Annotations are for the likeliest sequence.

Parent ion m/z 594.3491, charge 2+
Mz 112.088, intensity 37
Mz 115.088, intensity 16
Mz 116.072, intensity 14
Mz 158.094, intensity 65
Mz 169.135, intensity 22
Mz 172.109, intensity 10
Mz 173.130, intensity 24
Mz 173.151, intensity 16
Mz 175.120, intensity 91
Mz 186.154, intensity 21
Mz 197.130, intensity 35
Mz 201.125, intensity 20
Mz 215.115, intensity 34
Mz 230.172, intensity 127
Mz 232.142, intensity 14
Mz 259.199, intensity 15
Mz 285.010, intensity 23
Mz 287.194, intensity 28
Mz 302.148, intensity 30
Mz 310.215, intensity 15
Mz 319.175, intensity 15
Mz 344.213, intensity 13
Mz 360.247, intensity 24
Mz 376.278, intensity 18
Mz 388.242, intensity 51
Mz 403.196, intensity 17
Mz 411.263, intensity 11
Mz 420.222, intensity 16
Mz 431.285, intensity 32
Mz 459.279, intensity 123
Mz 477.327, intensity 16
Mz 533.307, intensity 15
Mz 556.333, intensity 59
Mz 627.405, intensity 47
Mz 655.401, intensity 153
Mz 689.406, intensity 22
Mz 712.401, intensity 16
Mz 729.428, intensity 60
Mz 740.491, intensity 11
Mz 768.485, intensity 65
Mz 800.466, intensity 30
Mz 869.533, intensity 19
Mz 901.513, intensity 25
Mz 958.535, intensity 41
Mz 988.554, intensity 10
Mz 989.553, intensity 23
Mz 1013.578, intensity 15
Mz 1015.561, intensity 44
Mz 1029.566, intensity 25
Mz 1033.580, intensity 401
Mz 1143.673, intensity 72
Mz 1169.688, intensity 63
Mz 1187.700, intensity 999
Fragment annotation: y1 (175.120); y2 (232.142); y3 (319.175); y4 (420.222); y5 (533.307); y7 (729.428); y8 (800.466); y9 (901.513); b1 (287.194); b2 (388.242); b3 (459.279); b4 (556.333); b5 (655.401); b6 (768.485); b7 (869.533); y1-NH3 (158.094); y2-NH3 (215.115); y3-NH3 (302.148); y4-NH3 (403.196); y7-NH3 (712.401); a1 (259.199); a2 (360.247); a3 (431.285); a5 (627.405); a6 (740.491); prec (1187.700); PVL internal (310.215); PVLT internal (411.263); imm(R-NH3) (112.088); whole tag (230.172)
Suggested sequence: (+229.16)-GTAPVLTSGR
Match confidence: very strong
Modified residues: a TMT 6/10/11-plex tag on the N-terminus
Theoretical neutral mass: 1186.6873 Da
Intensity explained: 70%
Bond coverage: 9 of 9
Species: Cupriavidus necator
Precursor neutral mass: 1186.684 Da
Stretches of unproven order: none

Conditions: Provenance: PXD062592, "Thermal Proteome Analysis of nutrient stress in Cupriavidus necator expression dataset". The sample was prepared from Cupriavidus necator H16. Sample conditions: strain: H16; material: cells. Proteolysis: trypsin. Recorded on Q Exactive. The software merged each recognised isotope cluster into one peak at charge 1.